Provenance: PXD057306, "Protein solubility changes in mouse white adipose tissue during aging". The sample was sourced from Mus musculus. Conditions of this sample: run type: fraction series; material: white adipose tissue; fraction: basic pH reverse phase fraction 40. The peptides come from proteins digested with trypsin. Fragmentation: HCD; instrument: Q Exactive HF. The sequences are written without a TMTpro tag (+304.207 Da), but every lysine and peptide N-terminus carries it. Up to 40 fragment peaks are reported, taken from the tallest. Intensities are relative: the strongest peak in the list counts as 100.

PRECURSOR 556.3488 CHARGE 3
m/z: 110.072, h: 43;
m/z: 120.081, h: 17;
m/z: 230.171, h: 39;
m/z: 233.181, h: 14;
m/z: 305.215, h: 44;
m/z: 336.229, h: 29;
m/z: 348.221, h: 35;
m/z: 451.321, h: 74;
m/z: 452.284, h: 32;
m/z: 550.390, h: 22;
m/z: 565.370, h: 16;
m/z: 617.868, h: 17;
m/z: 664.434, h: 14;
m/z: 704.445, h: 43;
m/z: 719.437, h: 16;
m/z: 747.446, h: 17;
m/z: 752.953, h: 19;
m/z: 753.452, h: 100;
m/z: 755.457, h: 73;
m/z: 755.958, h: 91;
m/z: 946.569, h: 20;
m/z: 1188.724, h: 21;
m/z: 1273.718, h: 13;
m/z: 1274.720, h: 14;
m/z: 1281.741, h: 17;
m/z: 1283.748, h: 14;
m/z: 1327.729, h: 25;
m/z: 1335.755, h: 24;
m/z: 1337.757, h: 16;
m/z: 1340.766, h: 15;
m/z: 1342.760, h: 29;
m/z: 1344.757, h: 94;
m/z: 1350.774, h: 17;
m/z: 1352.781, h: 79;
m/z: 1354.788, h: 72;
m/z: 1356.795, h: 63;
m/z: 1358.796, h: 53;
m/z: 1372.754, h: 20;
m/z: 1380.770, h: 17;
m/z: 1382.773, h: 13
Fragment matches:
m/z 451.321: y1
m/z 550.390: y2
m/z 664.434: y3
m/z 946.569: y6
m/z 452.284: b1
m/z 565.370: b2
m/z 704.445: b3-NH3
m/z 120.081: F immonium
m/z 305.215: cleaved tag
Top hit: FLRPNANVK, very strong, 99%
PTMs: only the fixed ones
Precursor mass error: +4.2 ppm
Matched intensity: 20%
Bonds covered: 6 of 8
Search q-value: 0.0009
Source protein: ABI family member 3 binding protein (Abi3bp, A0A338P6S8)
Protein positions: 47-55
Protein's organism: Mus musculus
Precursor neutral mass: 1666.025 Da
Residues the ladder does not order: P4-A6